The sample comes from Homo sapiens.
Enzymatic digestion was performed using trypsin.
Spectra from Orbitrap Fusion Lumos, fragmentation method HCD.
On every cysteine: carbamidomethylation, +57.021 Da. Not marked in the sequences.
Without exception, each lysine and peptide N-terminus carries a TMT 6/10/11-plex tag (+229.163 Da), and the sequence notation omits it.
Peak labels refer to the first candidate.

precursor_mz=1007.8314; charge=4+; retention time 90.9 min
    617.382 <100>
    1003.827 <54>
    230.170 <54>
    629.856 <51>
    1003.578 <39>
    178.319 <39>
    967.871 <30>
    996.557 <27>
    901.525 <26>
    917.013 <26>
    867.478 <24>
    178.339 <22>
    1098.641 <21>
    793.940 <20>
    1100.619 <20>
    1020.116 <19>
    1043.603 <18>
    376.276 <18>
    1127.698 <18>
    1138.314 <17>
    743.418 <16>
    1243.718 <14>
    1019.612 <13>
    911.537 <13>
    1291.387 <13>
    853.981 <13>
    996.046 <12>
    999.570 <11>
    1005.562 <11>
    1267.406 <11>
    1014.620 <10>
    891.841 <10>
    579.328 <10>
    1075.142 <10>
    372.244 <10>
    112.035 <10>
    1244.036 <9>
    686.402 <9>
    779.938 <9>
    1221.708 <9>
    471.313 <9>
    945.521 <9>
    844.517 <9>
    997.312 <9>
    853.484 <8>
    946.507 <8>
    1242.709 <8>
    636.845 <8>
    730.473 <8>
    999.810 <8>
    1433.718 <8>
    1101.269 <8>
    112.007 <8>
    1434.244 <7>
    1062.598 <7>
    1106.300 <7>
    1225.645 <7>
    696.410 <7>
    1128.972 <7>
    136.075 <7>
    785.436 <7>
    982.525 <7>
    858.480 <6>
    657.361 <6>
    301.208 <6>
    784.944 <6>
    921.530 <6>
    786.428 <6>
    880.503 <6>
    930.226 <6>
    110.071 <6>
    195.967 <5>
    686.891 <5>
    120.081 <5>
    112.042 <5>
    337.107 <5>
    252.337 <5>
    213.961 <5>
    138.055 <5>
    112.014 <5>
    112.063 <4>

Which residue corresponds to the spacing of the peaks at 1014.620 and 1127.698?
Measured gap 113.078 versus residue mass 113.084: a match to leucine or isoleucine (L/I).

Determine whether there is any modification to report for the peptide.
No, there is none to report.

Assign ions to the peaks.
ion	m/z
imm(F)	120.081
whole tag	230.170
b1	301.208
b2	372.244
y1	376.276
b3	471.313
y4	617.382
b8 2+	629.856
b9 2+	686.402
y5	730.473
b10 2+	743.418
b11-H2O 2+	784.944
b11-NH3 2+	785.436
b6	786.428
b11 2+	793.940
y6	844.517
b12-H2O 2+	858.480
b12 2+	867.478
b19 3+	891.841
y7	901.525
PVEKLD internal	911.537
b13 2+	917.013
b14 2+	945.521
b21 3+	967.871
b15 2+	996.046
b15 2+ M+1	996.557
prec-NH3 4+	1003.578
prec-NH3 4+ M+1	1003.827
b22 3+	1005.562
y8	1014.620
y15 2+	1019.612
y15 2+ M+1	1020.116
y17 2+	1098.641
y9	1127.698
y19 2+	1221.708
y10	1242.709

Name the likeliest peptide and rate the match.
AAVGEEKDINTFVGTPVEKLDLLGNLPGSK
Match confidence: almost certain

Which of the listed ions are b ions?
b1, b2, b3, b6, b8, b9, b10, b11, b12, b13, b14, b15, b19, b21 and b22.

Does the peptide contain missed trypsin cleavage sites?
Count: 2. Location: after K7 and K19.

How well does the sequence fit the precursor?
The theoretical m/z is 1007.8327, which gives an error of -1.3 ppm.

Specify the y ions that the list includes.
y1, y4, y5, y6, y7, y8, y9, y10, y15, y17 and y19.